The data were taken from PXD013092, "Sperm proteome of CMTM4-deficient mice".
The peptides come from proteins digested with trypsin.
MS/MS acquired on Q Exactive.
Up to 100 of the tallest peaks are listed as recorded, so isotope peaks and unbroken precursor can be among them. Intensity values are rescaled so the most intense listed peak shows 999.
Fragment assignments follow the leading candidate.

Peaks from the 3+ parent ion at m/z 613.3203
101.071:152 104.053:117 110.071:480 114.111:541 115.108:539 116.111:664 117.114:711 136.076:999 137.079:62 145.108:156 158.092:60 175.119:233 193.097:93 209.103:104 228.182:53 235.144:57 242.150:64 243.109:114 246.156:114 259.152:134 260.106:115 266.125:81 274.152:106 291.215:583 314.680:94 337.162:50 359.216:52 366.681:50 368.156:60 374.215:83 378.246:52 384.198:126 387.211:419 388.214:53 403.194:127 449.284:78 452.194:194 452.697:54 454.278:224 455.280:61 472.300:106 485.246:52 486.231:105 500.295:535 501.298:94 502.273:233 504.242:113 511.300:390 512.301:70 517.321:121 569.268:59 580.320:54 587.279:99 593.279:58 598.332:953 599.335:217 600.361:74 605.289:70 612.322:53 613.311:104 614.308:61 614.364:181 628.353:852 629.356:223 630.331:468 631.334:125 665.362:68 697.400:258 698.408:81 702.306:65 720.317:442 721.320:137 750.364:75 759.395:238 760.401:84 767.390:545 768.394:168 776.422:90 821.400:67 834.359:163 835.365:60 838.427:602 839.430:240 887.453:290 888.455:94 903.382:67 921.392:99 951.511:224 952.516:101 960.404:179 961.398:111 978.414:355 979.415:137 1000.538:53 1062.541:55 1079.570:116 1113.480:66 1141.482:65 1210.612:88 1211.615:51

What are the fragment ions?
175.119 y1, 246.156 y2, 374.215 y3, 502.273 y4, 630.331 y5, 767.390 y6, 384.198 y6^2, 838.427 y7, 951.511 y8, 1079.570 y9, 1210.612 y10, 259.152 b1, 387.211 b2, 500.295 b3, 628.353 b4, 759.395 b5, 887.453 b6, 1000.538 b7, 158.092 y1-17, 485.246 y4-17, 750.364 y6-17, 821.400 y7-17, 1062.541 y9-17, 359.216 a2, 472.300 a3, 600.361 a4, 209.103 internal-AH, 242.150 internal-QL, 260.106 internal-QM, 266.125 internal-HQ, 337.162 internal-AHQ, 101.071 imm Q, 104.053 imm M, 110.071 imm H, 145.108 intact tag, 114.111 reporter ion, 115.108 reporter ion, 116.111 reporter ion, 117.114 reporter ion, 388.214 b2+i, 501.298 b3+i, 629.356 b4+i, 631.334 y5+i, 760.401 b5+i, 768.394 y6+i, 839.430 y7+i, 888.455 b6+i, 952.516 y8+i, 1211.615 y10+i

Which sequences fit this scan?
(itraq4)-NQLQMQIAHQQQAR [99%]

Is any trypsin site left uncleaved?
No.

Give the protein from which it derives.
Cilia- and flagella-associated protein 53 (Cfap53, Q9D439), residues 449 to 462.

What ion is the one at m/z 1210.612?
mz=1210.612; ion=y10; description=the last 10 residues (MQIAHQQQAR), charge 1+

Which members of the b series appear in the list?
b1, b2, b3, b4, b5, b6 and b7.